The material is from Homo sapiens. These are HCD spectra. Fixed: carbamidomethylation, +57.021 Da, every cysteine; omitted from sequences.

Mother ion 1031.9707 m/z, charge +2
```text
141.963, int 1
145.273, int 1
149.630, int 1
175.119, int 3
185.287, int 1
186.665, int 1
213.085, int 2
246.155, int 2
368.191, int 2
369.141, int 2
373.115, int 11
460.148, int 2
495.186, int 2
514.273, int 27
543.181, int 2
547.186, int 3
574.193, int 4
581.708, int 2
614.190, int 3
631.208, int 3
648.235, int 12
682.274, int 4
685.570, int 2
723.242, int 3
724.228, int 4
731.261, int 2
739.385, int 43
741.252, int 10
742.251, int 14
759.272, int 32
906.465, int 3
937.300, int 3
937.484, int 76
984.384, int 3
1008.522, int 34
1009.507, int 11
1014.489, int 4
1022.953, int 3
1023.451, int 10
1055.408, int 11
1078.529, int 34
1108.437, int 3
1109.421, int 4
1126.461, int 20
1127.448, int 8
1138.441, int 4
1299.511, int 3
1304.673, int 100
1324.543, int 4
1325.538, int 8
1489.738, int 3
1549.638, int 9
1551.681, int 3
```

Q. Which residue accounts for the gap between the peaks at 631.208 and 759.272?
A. They sit 128.064 apart, and that matches glutamine (Q) (residue mass 128.059).

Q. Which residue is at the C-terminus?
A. That is arginine (R).

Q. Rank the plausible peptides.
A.
* PDCSNGQPQAAPTPGAPQNR (confidence 0.99)

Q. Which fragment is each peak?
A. y1 175.119, y4 514.273, y7 739.385, y9 937.484, y10 1008.522, y13 1304.673, y15 1489.738, b2 213.085, b3 373.115, b4 460.148, b5 574.193, b6 631.208, b7 759.272, b9 984.384, b11 1126.461, b6-17 614.190, b7-17 742.251, b11-18 1108.437, b11-17 1109.421, p-17^2 1023.451, int. PQAA 368.191

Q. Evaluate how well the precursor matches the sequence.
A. The computed m/z is 1031.9716; the error is therefore -0.9 ppm.

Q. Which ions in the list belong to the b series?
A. b2, b3, b4, b5, b6, b7, b9 and b11.

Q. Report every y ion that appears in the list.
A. y1, y4, y7, y9, y10, y13 and y15.